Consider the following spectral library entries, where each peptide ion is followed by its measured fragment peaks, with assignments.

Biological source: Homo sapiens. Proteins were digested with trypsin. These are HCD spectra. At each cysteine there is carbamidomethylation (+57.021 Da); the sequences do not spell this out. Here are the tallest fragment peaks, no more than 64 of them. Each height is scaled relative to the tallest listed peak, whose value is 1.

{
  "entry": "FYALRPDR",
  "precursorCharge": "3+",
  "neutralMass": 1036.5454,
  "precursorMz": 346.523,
  "masses": [112.087, 115.087, 116.071, 119.049, 120.081, 129.102, 136.066, 136.076, 153.102, 157.134, 158.093, 172.451, 175.119, 185.128, 187.144, 201.106, 207.113, 215.139, 232.140, 235.108, 253.165, 273.120, 276.508, 283.144, 320.182, 328.696, 341.230, 364.214, 369.184, 370.171, 387.198, 428.718, 437.739, 445.746, 462.266, 481.284, 483.267, 526.274, 553.309, 566.376, 571.318, 593.307, 596.349, 639.357, 667.375, 710.394, 716.373, 734.376],
  "heights": [0.05, 0.02, 0.02, 0.02, 1.00, 0.02, 0.03, 0.51, 0.05, 0.07, 0.02, 0.01, 0.28, 0.03, 0.03, 0.02, 0.08, 0.01, 0.05, 0.03, 0.01, 0.01, 0.01, 0.16, 0.01, 0.03, 0.02, 0.71, 0.02, 0.03, 0.20, 0.02, 0.02, 0.72, 0.09, 0.02, 0.02, 0.07, 0.08, 0.02, 0.03, 0.09, 0.02, 0.08, 0.02, 0.07, 0.07, 0.02],
  "label": ["immonium R-NH3", "", "", "", "immonium F", "", "", "immonium Y", "", "AL-CO internal", "y_1-NH3", "", "y_1", "AL internal", "", "", "YA-CO internal", "", "", "YA internal", "", "y_2-NH3", "", "a_2", "y_5-NH3++", "y_5++", "ALR internal", "y_6++", "y_3-H2O", "y_3-NH3", "y_3", "", "", "y_7++", "", "", "", "y_4-NH3", "", "", "", "", "", "y_5-NH3", "", "y_6-NH3", "", ""]
}
Certainty: 0.99

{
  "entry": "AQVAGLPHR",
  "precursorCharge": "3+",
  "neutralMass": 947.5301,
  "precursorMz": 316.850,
  "masses": [110.072, 129.066, 138.055, 143.117, 143.126, 155.082, 156.591, 158.092, 166.038, 166.049, 171.112, 172.108, 175.118, 175.133, 182.128, 183.076, 183.112, 196.114, 200.102, 200.139, 205.118, 207.124, 214.155, 228.134, 235.118, 242.148, 252.144, 255.991, 261.660, 266.203, 272.020, 282.145, 287.167, 290.169, 295.152, 299.172, 305.500, 312.176, 313.186, 313.223, 322.164, 325.689, 336.155, 338.183, 339.164, 382.207, 391.220, 392.201, 393.176, 409.229, 424.257, 430.742, 451.263, 522.314, 562.320, 579.334, 650.371, 707.919],
  "heights": [0.01, 0.01, 0.01, 0.16, 0.01, 0.01, 0.01, 0.02, 0.01, 0.12, 0.13, 0.02, 0.22, 0.01, 0.02, 0.16, 0.10, 0.01, 0.21, 0.02, 0.24, 0.02, 0.01, 0.14, 0.07, 0.01, 0.02, 0.02, 0.01, 0.01, 0.02, 0.08, 0.04, 0.02, 0.01, 0.01, 0.02, 0.15, 0.01, 0.05, 0.01, 0.09, 0.02, 0.02, 0.11, 0.01, 0.01, 0.09, 0.04, 1.00, 0.01, 0.01, 0.01, 0.05, 0.02, 0.44, 0.43, 0.01],
  "label": ["immonium H", "AG internal", "", "VA-CO internal", "", "", "y_2++", "y_1-NH3", "", "", "VA internal", "a_2", "y_1", "", "", "b_2-NH3", "", "", "b_2", "QV-CO internal", "y_3++", "PH-CO internal", "", "QV internal", "PH internal", "AGL internal", "", "", "y_4++", "", "", "b_3-NH3", "", "y_5++", "y_2-NH3", "b_3", "", "y_2", "", "", "", "y_6++", "", "", "", "", "y_3-H2O", "y_3-NH3", "", "y_3", "", "y_8-NH3++", "", "y_4", "", "y_5", "y_6", ""]
}
Certainty: 0.99